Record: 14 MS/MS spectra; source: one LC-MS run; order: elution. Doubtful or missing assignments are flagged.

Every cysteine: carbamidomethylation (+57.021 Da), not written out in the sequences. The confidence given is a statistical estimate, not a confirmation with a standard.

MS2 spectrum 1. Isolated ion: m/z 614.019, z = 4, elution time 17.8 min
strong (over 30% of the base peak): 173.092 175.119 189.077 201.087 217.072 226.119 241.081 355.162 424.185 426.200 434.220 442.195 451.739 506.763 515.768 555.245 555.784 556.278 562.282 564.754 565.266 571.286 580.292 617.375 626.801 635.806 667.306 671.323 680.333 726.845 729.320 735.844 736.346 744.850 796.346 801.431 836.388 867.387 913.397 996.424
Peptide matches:
1. GPSEAPQEAEAEEGATS[Phospho]DGEKKR	probable
2. GPSEAPQEAEAEEGAT[Phospho]SDGEKKR	outside chance
Bonds covered: 8 of 22; Source protein: A-kinase anchor protein 12 (Akap12, Q9WTQ5); Position in protein: 568-590; Order not fixed by the main ion series: G1-A5, P6-Q7, A11-E13, G14-D18, G19-K22
Ions assigned, taking the likeliest candidate: {"y1": 175.119, "int(PQE)": 355.162, "b5-H2O": 424.185, "int(EAPQ)": 426.200, "b5": 442.195, "y8-H3PO4^2+": 451.739, "y10-H3PO4^2+": 515.768, "int(PQEAE)": 555.245, "y10^2+": 564.754, "y11-H3PO4^2+": 580.292, "y5": 617.375, "b7": 667.306, "y13-H3PO4^2+": 680.333, "y13^2+": 729.320, "y14-H3PO4^2+": 744.850, "b8": 796.346, "y7-H3PO4": 801.431, "b9": 867.387, "b10": 996.424}

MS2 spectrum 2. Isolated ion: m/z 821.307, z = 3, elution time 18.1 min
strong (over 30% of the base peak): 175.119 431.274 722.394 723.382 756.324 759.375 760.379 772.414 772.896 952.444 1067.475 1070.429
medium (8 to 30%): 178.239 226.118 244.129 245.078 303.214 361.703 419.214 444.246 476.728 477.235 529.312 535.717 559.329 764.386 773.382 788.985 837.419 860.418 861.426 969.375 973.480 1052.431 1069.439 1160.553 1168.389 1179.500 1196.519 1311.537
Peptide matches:
1. KSLDS[Phospho]DES[Phospho]EDEDDDYQQKR	favoured
2. KS[Phospho]LDS[Phospho]DESEDEDDDYQQKR	outside chance
3. KS[Phospho]LDSDES[Phospho]EDEDDDYQQKR	outside chance
Source protein: 28 kDa heat- and acid-stable phosphoprotein (Pdap1, Q3UHX2); Position in protein: 56-74
Ions assigned, taking the likeliest candidate: {"y1": 175.119, "y2": 303.214, "y5^2+": 361.703, "y6^2+": 419.214, "y3": 431.274, "b4": 444.246, "y7^2+": 476.728, "y4": 559.329, "y5": 722.394, "y6": 837.419, "y7": 952.444, "y8": 1067.475, "y9-NH3": 1179.500, "y9": 1196.519, "y10": 1311.537}

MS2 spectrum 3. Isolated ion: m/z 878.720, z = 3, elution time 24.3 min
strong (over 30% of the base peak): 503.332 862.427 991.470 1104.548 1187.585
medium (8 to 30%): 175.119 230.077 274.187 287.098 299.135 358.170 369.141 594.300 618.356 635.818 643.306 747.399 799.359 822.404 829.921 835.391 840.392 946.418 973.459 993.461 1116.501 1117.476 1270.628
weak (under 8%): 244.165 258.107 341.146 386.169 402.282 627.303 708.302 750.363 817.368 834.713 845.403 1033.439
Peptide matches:
1. NDGVKESSESTNTT[Phospho]IEDEDTKVR	uncertain
2. NDGVKESSEST[Phospho]NTTIEDEDTKVR	outside chance
3. NDGVKESSES[Phospho]TNTTIEDEDTKVR	outside chance
4. NDGVKESSESTNT[Phospho]TIEDEDTKVR	outside chance
Source protein: Calcium/calmodulin-dependent protein kinase type II subunit alpha (Camk2a, P11798); Position in protein: 324-346
Ions assigned, taking the likeliest candidate: {"y1": 175.119, "b2": 230.077, "y2": 274.187, "b3": 287.098, "a4": 358.170, "b4-NH3": 369.141, "b4": 386.169, "y3": 402.282, "y4": 503.332, "y10-H3PO4^2+": 594.300, "y5": 618.356, "b6": 643.306, "y6": 747.399, "b8-H2O": 799.359, "b8": 817.368, "y7-NH3": 845.403, "y7": 862.427, "b9": 946.418, "y8-H2O": 973.459, "y8": 991.470, "b10": 1033.439, "y9": 1104.548, "y10-H3PO4": 1187.585}

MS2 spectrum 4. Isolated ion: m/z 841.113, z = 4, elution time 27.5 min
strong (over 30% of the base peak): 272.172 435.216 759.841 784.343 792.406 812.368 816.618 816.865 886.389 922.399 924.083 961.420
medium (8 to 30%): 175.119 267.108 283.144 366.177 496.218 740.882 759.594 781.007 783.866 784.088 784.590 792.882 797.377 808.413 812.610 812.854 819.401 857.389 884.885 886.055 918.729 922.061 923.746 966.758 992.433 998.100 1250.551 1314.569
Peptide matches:
1. LDHELSLDRESEAGTGSSEHEDGEREGS[Phospho]PR	probable
Bonds covered: 5 of 29; Source protein: DmX-like protein 2 (Dmxl2, Q8BPN8); Position in protein: 446-475; Order not fixed by the main ion series: L1-D2, E4-L7, D8-S28
Ions assigned: {"y1": 175.119, "y2": 272.172, "b3": 366.177, "y8-H3PO4^2+": 435.216, "y28^4+": 784.088, "y28^4+ iso1": 784.343, "y28^4+ iso2": 784.590, "b7": 808.413, "parent-H3PO4^4+": 816.618, "parent-H3PO4^4+ iso1": 816.865, "y17-H3PO4^2+": 884.885, "y11-H3PO4": 1250.551}

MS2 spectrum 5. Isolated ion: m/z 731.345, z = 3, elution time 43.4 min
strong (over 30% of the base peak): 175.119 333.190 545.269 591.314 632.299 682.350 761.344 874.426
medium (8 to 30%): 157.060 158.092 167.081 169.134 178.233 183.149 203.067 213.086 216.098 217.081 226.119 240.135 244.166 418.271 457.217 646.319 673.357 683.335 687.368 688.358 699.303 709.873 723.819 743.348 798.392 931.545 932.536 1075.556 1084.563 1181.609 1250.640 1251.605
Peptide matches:
1. SDSQQAVKS[Phospho]PPLLESPDASR	probable
2. SDS[Phospho]QQAVKSPPLLESPDASR	outside chance
Bonds covered: 9 of 19; Source protein: Sorting nexin-17 (Snx17, Q8BVL3); Position in protein: 407-426; Order not fixed by the main ion series: S1-D2, S3-S9, P11-L12, P16-D17, A18-S19
Ions assigned, taking the likeliest candidate: {"y1-NH3": 158.092, "y1": 175.119, "b2": 203.067, "int(PD)": 213.086, "y4-NH3^2+": 216.098, "int(ES)": 217.081, "y3": 333.190, "b9-H3PO4^2+": 457.217, "y5": 545.269, "y11^2+": 591.314, "y6": 632.299, "y7": 761.344, "y8": 874.426, "y10": 1084.563, "y11": 1181.609, "y12-H3PO4": 1250.640}

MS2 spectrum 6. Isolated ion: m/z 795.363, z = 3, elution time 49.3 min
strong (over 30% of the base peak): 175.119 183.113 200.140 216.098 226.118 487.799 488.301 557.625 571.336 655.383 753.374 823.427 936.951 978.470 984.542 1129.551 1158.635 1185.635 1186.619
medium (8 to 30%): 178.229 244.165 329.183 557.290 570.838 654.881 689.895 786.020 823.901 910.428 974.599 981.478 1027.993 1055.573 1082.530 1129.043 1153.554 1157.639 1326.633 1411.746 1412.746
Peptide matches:
1. [Gln->pyro-Glu]-QVDTEEAGM[Oxidation]VTAATASNVKAS[Phospho]PK	uncertain
Ions assigned: {"a2": 183.113, "y2": 244.165, "y8": 910.428, "b20-H2O^2+": 978.470, "y9": 981.478, "y10-H3PO4": 984.542, "y11-H3PO4": 1055.573, "y10": 1082.530, "y11": 1153.554}

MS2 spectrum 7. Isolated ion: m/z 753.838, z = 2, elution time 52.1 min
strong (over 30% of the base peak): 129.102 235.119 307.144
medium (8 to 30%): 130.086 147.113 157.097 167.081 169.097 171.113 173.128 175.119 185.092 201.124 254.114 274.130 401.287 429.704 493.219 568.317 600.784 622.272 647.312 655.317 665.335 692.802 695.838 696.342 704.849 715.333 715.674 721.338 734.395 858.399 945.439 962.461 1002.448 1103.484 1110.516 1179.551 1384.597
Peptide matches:
1. KTS[Phospho]CEFTGDILR	favoured
2. KTSCEFT[Phospho]GDILR	outside chance
Source protein: V-type proton ATPase subunit B, brain isoform (Atp6v1b2, P62814); Position in protein: 109-120
Ions assigned, taking the likeliest candidate: {"y1": 175.119, "y3": 401.287, "parent-H3PO4^2+": 704.849, "y9": 1110.516, "y10-H3PO4": 1179.551}

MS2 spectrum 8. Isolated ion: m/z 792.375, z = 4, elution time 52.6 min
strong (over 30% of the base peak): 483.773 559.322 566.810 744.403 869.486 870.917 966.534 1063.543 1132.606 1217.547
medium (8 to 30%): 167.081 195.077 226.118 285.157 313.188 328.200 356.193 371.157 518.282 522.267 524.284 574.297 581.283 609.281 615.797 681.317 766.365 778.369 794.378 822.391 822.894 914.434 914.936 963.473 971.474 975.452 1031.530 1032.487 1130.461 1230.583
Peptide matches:
1. RES[Phospho]LTSFGNGPLSPGGPSKPGGGGGGPGSSSTSR	outside chance
2. RESLT[Phospho]SFGNGPLSPGGPSKPGGGGGGPGSSSTSR	outside chance
3. RESLTS[Phospho]FGNGPLSPGGPSKPGGGGGGPGSSSTSR	outside chance
Ions assigned, taking the likeliest candidate: {"b5-H3PO4^2+": 285.157, "int(PSK)": 313.188, "int(PGGPSK)": 524.284, "y15^2+": 609.281, "y7": 681.317, "y8": 778.369, "y20^2+": 822.391, "y20^2+ iso1": 822.894, "y21^2+": 870.917, "y22^2+": 914.434, "y22^2+ iso1": 914.936, "b19^2+": 975.452, "y15": 1217.547}

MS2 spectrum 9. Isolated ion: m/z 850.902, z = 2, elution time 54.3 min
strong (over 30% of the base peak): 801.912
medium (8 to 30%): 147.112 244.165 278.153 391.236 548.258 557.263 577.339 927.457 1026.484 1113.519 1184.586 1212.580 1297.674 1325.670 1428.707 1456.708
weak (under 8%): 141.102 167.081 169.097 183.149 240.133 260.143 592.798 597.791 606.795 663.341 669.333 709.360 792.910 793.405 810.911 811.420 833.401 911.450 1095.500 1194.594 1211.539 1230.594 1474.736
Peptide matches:
1. S[Phospho]VSQERLEDSVLMK	probable
Bonds covered: 4 of 13; Source protein: Rho GTPase-activating protein 21 (Arhgap21, Q6DFV3); Position in protein: 452-465; Order not fixed by the main ion series: S1-D9, S10-V11
Ions assigned: {"y1": 147.112, "b2-H3PO4": 169.097, "y2-H2O": 260.143, "y2": 278.153, "y3": 391.236, "b10-H3PO4^2+": 557.263, "y5": 577.339, "b11-H3PO4^2+": 606.795, "b12-H3PO4^2+": 663.341, "b6-H3PO4": 669.333, "y12-NH3^2+": 709.360, "parent-H3PO4^2+": 801.912, "b8-H3PO4": 911.450, "b9-H3PO4": 1026.484, "b10-H3PO4": 1113.519, "b11-H3PO4": 1212.580, "b12-H3PO4": 1325.670, "b13-H3PO4": 1456.708}

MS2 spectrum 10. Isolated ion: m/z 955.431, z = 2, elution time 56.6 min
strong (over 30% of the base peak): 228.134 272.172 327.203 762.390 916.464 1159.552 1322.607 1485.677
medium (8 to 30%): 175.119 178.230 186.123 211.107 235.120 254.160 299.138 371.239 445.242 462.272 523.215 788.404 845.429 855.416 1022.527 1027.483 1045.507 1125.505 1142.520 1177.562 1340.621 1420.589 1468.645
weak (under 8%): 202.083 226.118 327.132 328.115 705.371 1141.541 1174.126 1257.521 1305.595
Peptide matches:
1. INVYYNEAT[Phospho]GGNYVPR	secure
Bonds covered: 9 of 15; Source protein: Tubulin beta-4A chain (Tubb4a, Q9D6F9); Position in protein: 47-62; Order not fixed by the main ion series: I1-N2, N6-T9, G11-Y13
Ions assigned: {"y1": 175.119, "b2-NH3": 211.107, "b2": 228.134, "y2-H2O": 254.160, "y2": 272.172, "int(YY-CO)": 299.138, "int(YY)": 327.132, "b3": 327.203, "y3": 371.239, "y6": 705.371, "y7": 762.390, "y8-H3PO4": 845.429, "y9-H3PO4": 916.464, "y10-H3PO4": 1045.507, "y11-H3PO4": 1159.552, "y11": 1257.521, "y12-H3PO4": 1322.607, "y12": 1420.589, "y13-H3PO4": 1485.677}

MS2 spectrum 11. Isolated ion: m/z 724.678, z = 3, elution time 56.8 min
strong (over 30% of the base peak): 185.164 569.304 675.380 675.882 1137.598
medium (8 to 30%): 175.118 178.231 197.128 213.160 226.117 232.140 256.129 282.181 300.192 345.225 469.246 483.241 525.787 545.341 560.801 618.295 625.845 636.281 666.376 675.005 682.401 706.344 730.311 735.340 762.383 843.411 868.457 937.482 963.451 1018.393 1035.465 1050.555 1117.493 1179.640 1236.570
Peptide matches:
1. ISVSAAS[Phospho]KLLSNMMLQY[Phospho]R	outside chance
2. ISVSAAS[Phospho]KLLS[Phospho]NMMLQYR	outside chance
3. ISVS[Phospho]AASKLLSNMMLQY[Phospho]R	outside chance
4. ISVS[Phospho]AASKLLS[Phospho]NMMLQYR	outside chance
Ions assigned, taking the likeliest candidate: {"y1": 175.118, "b3-H2O": 282.181, "b3": 300.192, "b9^2+": 469.246, "b10^2+": 525.787, "b11-NH3^2+": 560.801, "b11^2+": 569.304, "b9": 937.482, "y7-NH3": 1018.393, "b10": 1050.555, "b11": 1137.598}

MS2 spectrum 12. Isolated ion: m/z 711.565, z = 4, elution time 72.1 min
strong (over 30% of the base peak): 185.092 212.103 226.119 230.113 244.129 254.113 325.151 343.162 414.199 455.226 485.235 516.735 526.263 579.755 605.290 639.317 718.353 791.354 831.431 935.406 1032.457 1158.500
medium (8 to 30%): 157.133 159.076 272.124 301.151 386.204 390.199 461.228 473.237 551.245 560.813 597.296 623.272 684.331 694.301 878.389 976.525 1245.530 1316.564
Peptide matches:
1. [Acetyl]-AASAAATAAASAATAASAASGS[Phospho]PGSGEGSAGGEK	secure
Bonds covered: 11 of 33; Source protein: Transcription intermediary factor 1-beta (Trim28, Q62318); Position in protein: 2-35; Order not fixed by the main ion series: A1-A2, T7-S22, G26-E27, G28-A30, G31-K34
Ions assigned: {"int(AS)": 159.076, "b2": 185.092, "int(ASA-H2O)": 212.103, "int(ASA)": 230.113, "a3": 244.129, "b3-H2O": 254.113, "b3": 272.124, "int(ASAA)": 301.151, "b4-H2O": 325.151, "b4": 343.162, "a5": 386.204, "y4": 390.199, "b5": 414.199, "b6": 485.235, "y12^2+": 516.735, "y13-H3PO4^2+": 551.245, "y14-H3PO4^2+": 579.755, "y7": 605.290, "y15-H3PO4^2+": 623.272, "b8-H2O": 639.317, "y17-H3PO4^2+": 694.301, "y9": 791.354, "y10": 878.389, "y11": 935.406, "y12": 1032.457, "y14-H3PO4": 1158.500, "y15-H3PO4": 1245.530, "y16-H3PO4": 1316.564}

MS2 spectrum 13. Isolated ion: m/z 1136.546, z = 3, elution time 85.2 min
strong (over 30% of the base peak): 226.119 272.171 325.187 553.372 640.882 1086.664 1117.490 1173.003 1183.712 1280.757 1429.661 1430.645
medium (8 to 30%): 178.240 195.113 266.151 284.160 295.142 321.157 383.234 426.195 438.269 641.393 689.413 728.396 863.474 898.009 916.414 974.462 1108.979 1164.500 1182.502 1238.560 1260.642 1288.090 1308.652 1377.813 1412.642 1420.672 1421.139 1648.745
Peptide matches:
1. YSVHSIDTAATSTT[Phospho]PPGS[Phospho]PPPPPPLPEPPVLK	outside chance
2. YSVHSIDTAATS[Phospho]TTPPGS[Phospho]PPPPPPLPEPPVLK	outside chance
3. YSVHSIDTAAT[Phospho]STTPPGS[Phospho]PPPPPPLPEPPVLK	outside chance
4. YSVHSIDTAATST[Phospho]TPPGS[Phospho]PPPPPPLPEPPVLK	outside chance
Ions assigned, taking the likeliest candidate: {"y8-NH3^2+": 438.269, "y5": 553.372, "y12^2+": 640.882, "y13^2+": 689.413, "y18-H3PO4^2+": 898.009, "b9": 974.462, "y10": 1086.664, "y11": 1183.712, "y12": 1280.757, "y13": 1377.813}

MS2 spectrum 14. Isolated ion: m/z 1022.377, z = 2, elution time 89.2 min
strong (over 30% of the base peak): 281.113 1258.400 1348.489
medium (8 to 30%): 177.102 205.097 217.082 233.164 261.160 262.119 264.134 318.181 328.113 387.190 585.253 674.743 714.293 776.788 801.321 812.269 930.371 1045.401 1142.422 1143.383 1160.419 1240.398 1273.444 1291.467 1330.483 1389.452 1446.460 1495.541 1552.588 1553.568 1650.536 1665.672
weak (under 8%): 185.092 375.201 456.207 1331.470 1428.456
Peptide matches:
1. KEES[Phospho]EESEDDMGFGLFD	secure
Bonds covered: 8 of 16; Source protein: Large ribosomal subunit protein P1 (Rplp1, P47955); Position in protein: 98-114; Order not fixed by the main ion series: K1-E3, S4-E6, S7-D9, F13-G14, F16-D17
Ions assigned: {"int(GF-CO)": 177.102, "int(GF)": 205.097, "int(ES)": 217.082, "int(LF-CO)": 233.164, "int(LF)": 261.160, "int(GFG)": 262.119, "y2": 281.113, "int(FGL)": 318.181, "int(GFGL)": 375.201, "b3": 387.190, "b4-H3PO4": 456.207, "b5-H3PO4": 585.253, "b12-H3PO4^2+": 674.743, "b6-H3PO4": 714.293, "b14-H3PO4^2+": 776.788, "b7-H3PO4": 801.321, "b6": 812.269, "b8-H3PO4": 930.371, "b9-H3PO4": 1045.401, "b9": 1143.383, "b10-H3PO4": 1160.419, "b10-H2O": 1240.398, "b10": 1258.400, "b11-H3PO4": 1291.467, "b12-H3PO4": 1348.489, "b11": 1389.452, "b12-H2O": 1428.456, "b12": 1446.460, "b13-H3PO4": 1495.541, "b14-H3PO4": 1552.588, "b14": 1650.536, "b15-H3PO4": 1665.672}

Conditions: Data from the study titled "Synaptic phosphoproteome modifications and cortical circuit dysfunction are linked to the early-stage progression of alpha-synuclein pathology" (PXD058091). The sample derives from Mus musculus. The digest was prepared with trypsin. Recorded with HCD fragmentation (instrument: Orbitrap Fusion Lumos).